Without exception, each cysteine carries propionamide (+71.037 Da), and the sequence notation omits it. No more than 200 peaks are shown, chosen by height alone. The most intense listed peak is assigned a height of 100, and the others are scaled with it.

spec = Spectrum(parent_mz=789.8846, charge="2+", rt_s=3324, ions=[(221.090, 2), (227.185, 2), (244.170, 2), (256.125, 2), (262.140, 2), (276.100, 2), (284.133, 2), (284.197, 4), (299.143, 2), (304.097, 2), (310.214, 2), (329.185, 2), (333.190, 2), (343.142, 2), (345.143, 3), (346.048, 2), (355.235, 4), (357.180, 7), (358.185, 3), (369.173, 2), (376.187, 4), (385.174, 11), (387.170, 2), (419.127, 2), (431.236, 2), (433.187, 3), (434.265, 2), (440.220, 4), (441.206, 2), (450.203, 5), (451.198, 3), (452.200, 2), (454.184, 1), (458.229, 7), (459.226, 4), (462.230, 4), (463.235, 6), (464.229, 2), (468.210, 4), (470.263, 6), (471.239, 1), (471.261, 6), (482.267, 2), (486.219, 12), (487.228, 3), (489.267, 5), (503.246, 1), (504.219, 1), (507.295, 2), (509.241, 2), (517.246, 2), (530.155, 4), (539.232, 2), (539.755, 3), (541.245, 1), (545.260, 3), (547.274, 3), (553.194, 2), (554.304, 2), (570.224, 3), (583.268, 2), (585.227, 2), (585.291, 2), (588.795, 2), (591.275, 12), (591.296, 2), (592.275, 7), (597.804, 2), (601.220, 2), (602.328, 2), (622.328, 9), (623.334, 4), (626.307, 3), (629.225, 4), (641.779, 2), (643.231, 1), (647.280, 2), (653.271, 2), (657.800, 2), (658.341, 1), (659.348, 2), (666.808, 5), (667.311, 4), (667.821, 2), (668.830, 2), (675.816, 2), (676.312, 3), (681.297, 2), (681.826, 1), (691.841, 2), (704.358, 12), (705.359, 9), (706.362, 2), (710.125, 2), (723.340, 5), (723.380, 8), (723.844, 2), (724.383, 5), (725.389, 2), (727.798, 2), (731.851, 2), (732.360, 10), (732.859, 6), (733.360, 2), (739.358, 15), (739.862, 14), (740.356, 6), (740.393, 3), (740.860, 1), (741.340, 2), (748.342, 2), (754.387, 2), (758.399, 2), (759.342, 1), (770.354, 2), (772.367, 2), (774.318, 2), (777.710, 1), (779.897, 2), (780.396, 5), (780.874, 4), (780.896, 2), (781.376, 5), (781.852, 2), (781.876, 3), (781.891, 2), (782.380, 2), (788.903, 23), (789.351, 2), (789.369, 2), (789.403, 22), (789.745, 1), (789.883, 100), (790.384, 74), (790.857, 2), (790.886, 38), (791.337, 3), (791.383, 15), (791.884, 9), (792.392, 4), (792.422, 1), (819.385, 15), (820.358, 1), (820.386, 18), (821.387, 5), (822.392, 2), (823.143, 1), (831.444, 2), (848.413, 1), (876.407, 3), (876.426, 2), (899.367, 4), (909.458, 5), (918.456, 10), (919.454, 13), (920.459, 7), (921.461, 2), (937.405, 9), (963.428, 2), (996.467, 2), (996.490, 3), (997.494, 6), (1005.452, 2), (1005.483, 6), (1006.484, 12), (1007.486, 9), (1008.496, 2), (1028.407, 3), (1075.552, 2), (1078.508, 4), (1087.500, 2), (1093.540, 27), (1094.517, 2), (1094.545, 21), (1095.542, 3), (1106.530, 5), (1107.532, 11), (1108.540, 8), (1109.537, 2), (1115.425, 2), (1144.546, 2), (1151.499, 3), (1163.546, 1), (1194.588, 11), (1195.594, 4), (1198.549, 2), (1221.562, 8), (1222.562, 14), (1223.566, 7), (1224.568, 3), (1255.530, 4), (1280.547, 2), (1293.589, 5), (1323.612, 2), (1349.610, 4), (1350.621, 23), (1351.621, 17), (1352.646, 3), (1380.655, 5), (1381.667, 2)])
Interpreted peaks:
y6 622.328
y7 723.380
y8 909.458
y9 996.490
y10 1093.540
y10^2 547.274
y11 1194.588
y11^2 597.804
y13 1380.655
y14^2 739.358
b4 385.174
b5 486.219
b6 583.268
y11-H2O^2 588.795
y13-H2O^2 681.826
b5-H2O 468.210
a4 357.180
parent-H2O^2 780.874
parent^2 789.883
a4 isotope 358.185
y6 isotope 623.334
y7 isotope 724.383
y7 2nd isotope 725.389
y14^2 isotope 739.862
parent-H2O^2 isotope 781.376
parent-H2O^2 2nd isotope 781.876
parent-H2O^2 3rd isotope 782.380
parent^2 isotope 790.384
parent^2 2nd isotope 790.886
parent^2 3rd isotope 791.383
y10 isotope 1094.545
y10 2nd isotope 1095.542
y11 isotope 1195.594
y13 isotope 1381.667
Likeliest peptide: TPGETPSWTGSGFVR, probability 99%
Mods: none
Monoisotopic mass: 1577.7474 Da
Precursor mass error: +4.6 ppm
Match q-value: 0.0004
Protein match: Laminin subunit beta-2 (LAMB2, P55268)
Residues the ladder does not order: G3-E4, G10-R15

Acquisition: The material is from Homo sapiens. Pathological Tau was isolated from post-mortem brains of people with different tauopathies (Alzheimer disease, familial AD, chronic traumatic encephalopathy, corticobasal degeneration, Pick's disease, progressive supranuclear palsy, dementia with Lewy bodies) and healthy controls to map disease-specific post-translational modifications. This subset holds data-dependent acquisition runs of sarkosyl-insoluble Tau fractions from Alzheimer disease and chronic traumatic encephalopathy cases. The proteins were cleaved with trypsin. Instrument = timsTOF Pro.